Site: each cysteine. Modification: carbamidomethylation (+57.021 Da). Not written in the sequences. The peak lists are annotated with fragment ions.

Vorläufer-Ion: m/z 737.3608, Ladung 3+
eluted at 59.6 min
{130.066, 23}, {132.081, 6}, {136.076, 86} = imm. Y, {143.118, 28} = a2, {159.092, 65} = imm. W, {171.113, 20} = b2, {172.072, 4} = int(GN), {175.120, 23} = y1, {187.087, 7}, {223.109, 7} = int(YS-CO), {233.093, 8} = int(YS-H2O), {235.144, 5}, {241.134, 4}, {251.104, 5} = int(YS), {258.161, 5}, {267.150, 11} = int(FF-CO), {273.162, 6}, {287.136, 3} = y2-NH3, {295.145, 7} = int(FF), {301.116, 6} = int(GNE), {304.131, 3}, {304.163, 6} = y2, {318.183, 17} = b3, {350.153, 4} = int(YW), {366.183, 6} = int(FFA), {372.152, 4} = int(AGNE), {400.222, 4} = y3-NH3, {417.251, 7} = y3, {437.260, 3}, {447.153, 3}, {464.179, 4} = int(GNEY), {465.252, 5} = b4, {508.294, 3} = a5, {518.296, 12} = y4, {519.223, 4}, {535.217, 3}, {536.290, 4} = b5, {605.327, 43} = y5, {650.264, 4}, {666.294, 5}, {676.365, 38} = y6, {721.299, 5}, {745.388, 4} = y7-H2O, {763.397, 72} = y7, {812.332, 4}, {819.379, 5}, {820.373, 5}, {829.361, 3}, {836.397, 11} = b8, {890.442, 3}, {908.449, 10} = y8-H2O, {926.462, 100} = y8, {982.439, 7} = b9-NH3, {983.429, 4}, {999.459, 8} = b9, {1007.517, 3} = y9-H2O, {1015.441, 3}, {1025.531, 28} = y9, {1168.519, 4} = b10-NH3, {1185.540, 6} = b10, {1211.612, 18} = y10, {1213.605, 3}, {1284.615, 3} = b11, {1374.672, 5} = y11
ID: AVFFAGNEYWVYSASTLER
Confidence: 99%
Other contenders: none close
Molecular formula: C104H144N24O30
Monoisotopic mass: 2209.0480 Da
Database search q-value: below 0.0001
Protein match: 72 kDa type IV collagenase (Mmp2, P33434)
Protein positions: 534-552
Order not fixed by the main ion series: A1-V2, G6-E8

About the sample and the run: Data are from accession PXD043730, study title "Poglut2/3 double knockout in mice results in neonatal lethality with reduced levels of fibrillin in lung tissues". Sample organism: Mus musculus. The protease used was trypsin. Acquisition details: instrument Q Exactive, fragmentation HCD.